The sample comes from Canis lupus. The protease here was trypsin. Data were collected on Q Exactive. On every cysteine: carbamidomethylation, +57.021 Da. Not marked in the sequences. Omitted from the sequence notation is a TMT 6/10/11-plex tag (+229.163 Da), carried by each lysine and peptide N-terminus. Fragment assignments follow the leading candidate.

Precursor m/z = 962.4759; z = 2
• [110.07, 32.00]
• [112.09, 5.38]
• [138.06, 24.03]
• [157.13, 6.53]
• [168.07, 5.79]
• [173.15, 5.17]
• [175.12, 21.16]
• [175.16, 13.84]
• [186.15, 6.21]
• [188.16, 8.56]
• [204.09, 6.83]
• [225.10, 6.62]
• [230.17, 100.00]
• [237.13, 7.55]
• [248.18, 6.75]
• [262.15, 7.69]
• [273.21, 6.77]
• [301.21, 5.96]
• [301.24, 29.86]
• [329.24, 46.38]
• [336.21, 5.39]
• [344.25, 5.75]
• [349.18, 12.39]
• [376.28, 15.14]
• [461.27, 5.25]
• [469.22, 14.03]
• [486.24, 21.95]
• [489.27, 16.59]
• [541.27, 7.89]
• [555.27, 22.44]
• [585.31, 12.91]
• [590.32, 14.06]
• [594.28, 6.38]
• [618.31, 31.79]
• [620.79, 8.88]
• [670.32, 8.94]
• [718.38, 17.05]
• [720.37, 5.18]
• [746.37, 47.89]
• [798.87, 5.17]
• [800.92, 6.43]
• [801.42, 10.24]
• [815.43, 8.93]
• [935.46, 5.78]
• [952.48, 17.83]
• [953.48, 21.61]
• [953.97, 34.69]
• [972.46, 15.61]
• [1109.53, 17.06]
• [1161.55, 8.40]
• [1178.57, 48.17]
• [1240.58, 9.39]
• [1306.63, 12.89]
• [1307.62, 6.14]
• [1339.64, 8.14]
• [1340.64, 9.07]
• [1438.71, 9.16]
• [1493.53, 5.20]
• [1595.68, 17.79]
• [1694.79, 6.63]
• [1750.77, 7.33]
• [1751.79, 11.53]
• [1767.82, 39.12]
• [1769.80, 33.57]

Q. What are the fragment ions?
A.
  110.07 Imm-H
  112.09 Imm-R-17
  175.12 y(1)
  225.10 internal-HS
  230.17 tag ion
  237.13 internal-VH
  262.15 y(2)
  301.24 a(1)
  329.24 b(1)
  336.21 internal-VVH
  349.18 y(3)
  461.27 a(2)
  469.22 y(4)-17
  486.24 y(4)
  489.27 b(2)
  541.27 y(9)^2
  555.27 b(7)^2
  585.31 y(5)
  590.32 a(3)
  618.31 b(3)
  620.79 b(8)^2
  670.32 b(9)^2
  718.38 a(4)
  746.37 b(4)
  815.43 y(7)
  935.46 y(8)-17
  952.48 y(8)
  953.48 precursor-18^2
  953.97 precursor-17^2
  972.46 b(6)
  1109.53 b(7)
  1161.55 y(10)-17
  1178.57 y(10)
  1240.58 b(8)
  1306.63 y(11)
  1339.64 b(9)
  1340.64 b(9) M+1
  1438.71 b(10)

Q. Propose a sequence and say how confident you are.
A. VCEQPEHMVVHSSR 0.99